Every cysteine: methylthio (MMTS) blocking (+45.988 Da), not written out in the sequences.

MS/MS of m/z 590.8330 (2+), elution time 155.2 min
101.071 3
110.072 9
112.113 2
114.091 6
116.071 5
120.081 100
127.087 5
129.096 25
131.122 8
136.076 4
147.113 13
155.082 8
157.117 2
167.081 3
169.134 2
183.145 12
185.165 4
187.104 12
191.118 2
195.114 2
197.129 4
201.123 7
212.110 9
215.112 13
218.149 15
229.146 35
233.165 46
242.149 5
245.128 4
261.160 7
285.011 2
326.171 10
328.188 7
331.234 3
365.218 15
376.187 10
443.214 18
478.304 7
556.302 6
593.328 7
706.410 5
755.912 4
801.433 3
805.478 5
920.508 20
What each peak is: 147.11 = y1; 218.15 = y2; 365.22 = y3; 478.30 = y4; 593.33 = y5; 706.41 = y6; 805.48 = y7; 920.51 = y8; 261.16 = b2; 376.19 = b3; 201.12 = y2-NH3; 233.17 = a2; 328.19 = internal IDV; 443.21 = internal DVID; 120.08 = immonium F
First choice: FIDVIDIFAK
Reliability: 0.99
Alternatives: n/a
PTMs: none; Theoretical neutral mass: 1179.6540 Da; Precursor error: -2.1 ppm; Cleavages seen: 8 of 9; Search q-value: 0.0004; Source protein: Aspartate--tRNA(Asp/Asn) ligase (aspS, A8FL61); Protein positions: 294-303; Order not shown by the fragments: F1-I2

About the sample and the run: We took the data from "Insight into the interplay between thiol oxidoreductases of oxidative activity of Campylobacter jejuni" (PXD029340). Organism: Campylobacter jejuni subsp. jejuni 81116. Recorded for this sample: strain: 81116; genome: CP000814; material: cells; extract: periplasmic proteins (osmotic shock, TCA precipitation); medium: BHI with 5% fetal bovine serum; time: 16-18 h; setting: microaerobic, 37 °C. Proteins were subjected to digestion with trypsin. Mass spectrometer: Q Exactive.